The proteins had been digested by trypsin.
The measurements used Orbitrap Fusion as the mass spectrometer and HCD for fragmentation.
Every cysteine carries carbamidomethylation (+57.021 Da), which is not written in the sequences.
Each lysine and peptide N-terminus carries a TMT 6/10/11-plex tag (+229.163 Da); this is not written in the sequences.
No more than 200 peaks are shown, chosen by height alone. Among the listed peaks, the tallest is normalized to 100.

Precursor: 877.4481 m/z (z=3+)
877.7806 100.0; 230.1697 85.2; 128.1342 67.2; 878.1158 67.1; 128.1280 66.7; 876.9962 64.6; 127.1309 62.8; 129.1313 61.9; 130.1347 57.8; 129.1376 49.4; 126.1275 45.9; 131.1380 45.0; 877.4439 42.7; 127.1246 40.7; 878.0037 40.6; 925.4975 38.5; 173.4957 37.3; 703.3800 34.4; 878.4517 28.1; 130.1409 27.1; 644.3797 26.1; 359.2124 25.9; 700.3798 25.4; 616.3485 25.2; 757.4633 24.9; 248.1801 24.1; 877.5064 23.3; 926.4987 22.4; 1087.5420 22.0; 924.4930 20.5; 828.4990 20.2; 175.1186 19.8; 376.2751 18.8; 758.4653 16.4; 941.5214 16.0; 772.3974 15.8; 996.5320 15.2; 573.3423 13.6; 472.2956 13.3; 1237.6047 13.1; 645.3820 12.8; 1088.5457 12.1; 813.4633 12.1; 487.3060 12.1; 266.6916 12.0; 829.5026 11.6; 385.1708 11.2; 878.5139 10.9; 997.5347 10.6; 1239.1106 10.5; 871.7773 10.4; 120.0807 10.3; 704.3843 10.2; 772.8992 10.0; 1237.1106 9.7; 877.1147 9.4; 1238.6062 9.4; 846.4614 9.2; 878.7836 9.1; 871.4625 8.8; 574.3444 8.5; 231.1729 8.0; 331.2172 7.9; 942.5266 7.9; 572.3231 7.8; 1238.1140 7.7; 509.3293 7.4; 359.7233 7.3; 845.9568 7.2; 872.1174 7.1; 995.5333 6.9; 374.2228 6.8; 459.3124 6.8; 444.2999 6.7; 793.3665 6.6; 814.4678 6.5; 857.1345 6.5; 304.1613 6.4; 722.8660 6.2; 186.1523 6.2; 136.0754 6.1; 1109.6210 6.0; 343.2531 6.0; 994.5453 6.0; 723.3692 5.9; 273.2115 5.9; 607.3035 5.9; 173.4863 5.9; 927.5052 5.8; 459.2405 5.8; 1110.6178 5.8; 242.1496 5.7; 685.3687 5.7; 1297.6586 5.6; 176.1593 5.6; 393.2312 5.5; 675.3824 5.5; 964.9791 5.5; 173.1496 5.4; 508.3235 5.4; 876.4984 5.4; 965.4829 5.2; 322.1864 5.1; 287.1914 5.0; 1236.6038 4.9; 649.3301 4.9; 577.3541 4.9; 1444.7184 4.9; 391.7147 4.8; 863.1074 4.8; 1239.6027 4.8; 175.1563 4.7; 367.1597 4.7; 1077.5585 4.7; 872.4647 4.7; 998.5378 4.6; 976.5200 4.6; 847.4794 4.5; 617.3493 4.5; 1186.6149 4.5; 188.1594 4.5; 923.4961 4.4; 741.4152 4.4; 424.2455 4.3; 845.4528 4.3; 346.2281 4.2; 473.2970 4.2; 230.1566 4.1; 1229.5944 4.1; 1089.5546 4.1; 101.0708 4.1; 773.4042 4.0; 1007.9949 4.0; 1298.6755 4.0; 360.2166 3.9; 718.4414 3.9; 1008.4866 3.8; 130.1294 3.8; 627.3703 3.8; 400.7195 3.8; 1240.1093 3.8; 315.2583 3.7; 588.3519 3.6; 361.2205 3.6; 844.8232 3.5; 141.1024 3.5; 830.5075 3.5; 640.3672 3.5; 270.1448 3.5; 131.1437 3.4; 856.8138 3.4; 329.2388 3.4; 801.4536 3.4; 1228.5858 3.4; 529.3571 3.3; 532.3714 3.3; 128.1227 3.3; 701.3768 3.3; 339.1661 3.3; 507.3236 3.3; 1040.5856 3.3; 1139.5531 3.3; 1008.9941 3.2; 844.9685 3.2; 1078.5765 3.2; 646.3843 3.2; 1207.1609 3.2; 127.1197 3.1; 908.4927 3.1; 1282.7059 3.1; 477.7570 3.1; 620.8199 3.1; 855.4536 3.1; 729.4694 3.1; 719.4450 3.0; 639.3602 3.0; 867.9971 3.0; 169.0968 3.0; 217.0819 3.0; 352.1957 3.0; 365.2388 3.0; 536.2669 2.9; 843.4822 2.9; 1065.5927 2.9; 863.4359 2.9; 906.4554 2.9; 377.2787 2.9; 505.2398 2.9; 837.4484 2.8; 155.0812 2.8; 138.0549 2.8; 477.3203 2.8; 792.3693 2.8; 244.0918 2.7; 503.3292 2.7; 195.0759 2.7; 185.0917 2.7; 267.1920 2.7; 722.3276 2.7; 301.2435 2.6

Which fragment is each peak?
immonium F at 120.0807 | tag reporter at 126.1275 | tag reporter at 127.1197 | tag reporter at 127.1246 | tag reporter at 127.1309 | tag reporter at 128.1227 | tag reporter at 128.1280 | tag reporter at 128.1342 | tag reporter at 129.1313 | tag reporter at 129.1376 | tag reporter at 130.1294 | tag reporter at 130.1347 | tag reporter at 130.1409 | tag reporter at 131.1380 | tag reporter at 131.1437 | immonium Y at 136.0754 | y(1) at 175.1186 | whole tag at 230.1697 | whole tag+i at 231.1729 | y(2)(2+) at 266.6916 | y(2)(2+)+i at 267.1920 | PAT internal at 270.1448 | b(1) at 287.1914 | y(3)(2+) at 331.2172 | a(2) at 346.2281 | y(4)(2+) at 359.7233 | b(2) at 374.2228 | ESPA internal at 385.1708 | y(5)(2+) at 424.2455 | a(3) at 459.3124 | b(3) at 487.3060 | y(2) at 532.3714 | a(4) at 588.3519 | b(4) at 616.3485 | b(4)+i at 617.3493 | y(8)(2+) at 620.8199 | y(9)(2+) at 649.3301 | a(5) at 675.3824 | b(5)-18 at 685.3687 | b(5) at 703.3800 | b(5)+i at 704.3843 | y(4) at 718.4414 | y(4)+i at 719.4450 | y(10)(2+) at 722.8660 | y(10)(2+)+i at 723.3692 | y(11)(2+) at 772.3974 | y(11)(2+)+i at 772.8992 | y(11)(2+)+2i at 773.4042 | y(5) at 847.4794 | b(7) at 871.4625 | precursor-17(3+) at 871.7773 | precursor-17(3+)+i at 872.1174 | b(7)+i at 872.4647 | precursor(3+) at 877.4439 | precursor(3+)+i at 877.7806 | precursor(3+)+2i at 878.1158 | precursor(3+)+3i at 878.4517 | y(6) at 976.5200 | y(16)(2+) at 1007.9949 | y(7) at 1077.5585 | b(9) at 1087.5420 | b(9)+i at 1088.5457 | b(9)+2i at 1089.5546 | b(10) at 1186.6149 | y(9) at 1297.6586 | y(10) at 1444.7184

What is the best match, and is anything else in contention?
GSLESPATDVFGYTEEGEKR (0.99)

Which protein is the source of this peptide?
26S proteasome non-ATPase regulatory subunit 12 (PSMD12, A0A4X1SWC8), residues 331 to 350; it is shared, with other genes numbering 3.

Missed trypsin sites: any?
The missed-cleavage count is 1, with no cut after K19.

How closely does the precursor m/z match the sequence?
Compared with the calculated m/z (877.4499), the error amounts to -2.0 ppm.